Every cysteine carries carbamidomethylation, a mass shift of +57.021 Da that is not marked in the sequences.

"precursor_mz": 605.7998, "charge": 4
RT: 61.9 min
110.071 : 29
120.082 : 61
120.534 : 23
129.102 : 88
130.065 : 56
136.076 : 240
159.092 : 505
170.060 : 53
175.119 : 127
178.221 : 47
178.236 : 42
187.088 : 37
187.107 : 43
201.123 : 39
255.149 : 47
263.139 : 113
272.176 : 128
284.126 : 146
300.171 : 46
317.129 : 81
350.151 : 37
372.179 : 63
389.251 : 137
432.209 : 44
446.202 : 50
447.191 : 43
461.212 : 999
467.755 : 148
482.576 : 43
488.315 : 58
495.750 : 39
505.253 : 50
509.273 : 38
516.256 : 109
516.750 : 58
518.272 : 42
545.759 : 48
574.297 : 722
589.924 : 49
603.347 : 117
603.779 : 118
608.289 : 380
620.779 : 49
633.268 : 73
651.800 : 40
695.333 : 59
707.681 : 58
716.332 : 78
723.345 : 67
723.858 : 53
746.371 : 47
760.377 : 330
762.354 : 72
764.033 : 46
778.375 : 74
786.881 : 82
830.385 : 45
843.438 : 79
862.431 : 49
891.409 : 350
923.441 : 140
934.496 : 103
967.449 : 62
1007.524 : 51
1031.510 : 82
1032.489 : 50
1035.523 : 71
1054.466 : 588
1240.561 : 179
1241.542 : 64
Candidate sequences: {"WIVTAAHCLHEAPDSEDVTLR": "fairly confident"}
Modifications: only the fixed ones | Molecular formula: C105H162N30O34S | Mass error: +4.6 ppm | Bond coverage: 6 of 20 | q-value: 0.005
Peaks accounted for: 159.09 = imm W; 389.25 = y3; 272.18 = a2; 175.12 = y1; 603.35 = y5; 516.26 = y9++; 1031.51 = y9; 695.33 = b12++; 707.68 = y19+++; 488.32 = y4; 300.17 = b2; 110.07 = imm H

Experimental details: Proteins were digested with trypsin. Instrument used: Orbitrap Fusion Lumos. Fragmentation used: HCD.